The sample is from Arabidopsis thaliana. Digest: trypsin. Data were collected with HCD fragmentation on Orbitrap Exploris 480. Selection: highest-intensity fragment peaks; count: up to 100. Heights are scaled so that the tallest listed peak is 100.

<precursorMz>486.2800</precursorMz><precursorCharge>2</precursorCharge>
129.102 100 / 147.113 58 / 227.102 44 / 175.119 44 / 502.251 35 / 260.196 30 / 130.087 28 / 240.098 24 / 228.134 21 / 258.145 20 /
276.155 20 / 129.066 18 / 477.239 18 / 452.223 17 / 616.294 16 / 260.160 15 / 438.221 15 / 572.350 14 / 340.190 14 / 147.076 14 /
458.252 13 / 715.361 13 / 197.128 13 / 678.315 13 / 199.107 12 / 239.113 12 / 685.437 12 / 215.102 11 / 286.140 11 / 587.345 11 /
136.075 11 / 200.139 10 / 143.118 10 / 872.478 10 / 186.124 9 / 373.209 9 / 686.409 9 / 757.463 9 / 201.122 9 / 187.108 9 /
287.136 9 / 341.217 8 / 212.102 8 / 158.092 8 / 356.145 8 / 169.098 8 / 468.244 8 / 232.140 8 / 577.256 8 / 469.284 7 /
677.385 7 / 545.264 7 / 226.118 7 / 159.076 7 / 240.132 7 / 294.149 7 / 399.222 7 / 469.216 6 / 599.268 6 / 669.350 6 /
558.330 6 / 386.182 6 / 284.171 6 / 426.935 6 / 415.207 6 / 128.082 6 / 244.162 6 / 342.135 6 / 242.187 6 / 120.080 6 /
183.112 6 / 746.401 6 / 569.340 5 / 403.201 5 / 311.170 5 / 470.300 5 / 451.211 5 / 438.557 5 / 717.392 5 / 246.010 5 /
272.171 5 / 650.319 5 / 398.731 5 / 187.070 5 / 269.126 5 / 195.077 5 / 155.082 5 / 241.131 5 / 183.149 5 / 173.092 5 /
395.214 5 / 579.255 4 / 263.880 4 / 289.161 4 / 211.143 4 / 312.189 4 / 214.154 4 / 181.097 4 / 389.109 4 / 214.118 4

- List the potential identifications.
  VDAVTPNKK
Match probability: 95%
Next best: -

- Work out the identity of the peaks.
  129.102	y1-H2O
147.113	y1
130.087	y1-NH3
258.145	a3
215.102	b2
286.140	b3
587.345	y5
872.478	y8
686.409	y6
757.463	y7
187.108	a2
468.244	b5-H2O
469.284	y4-NH3
569.340	y5-H2O

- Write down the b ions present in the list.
  b2 and b3.

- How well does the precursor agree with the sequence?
  We calculate m/z 486.2796, so the error is +0.7 ppm.

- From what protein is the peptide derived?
  DJ-1 protein homolog E (DJ1E, Q9ZV19), residues 239 to 247; it is shared, with other genes numbering 2.

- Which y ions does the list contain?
  y1, y5, y6, y7 and y8.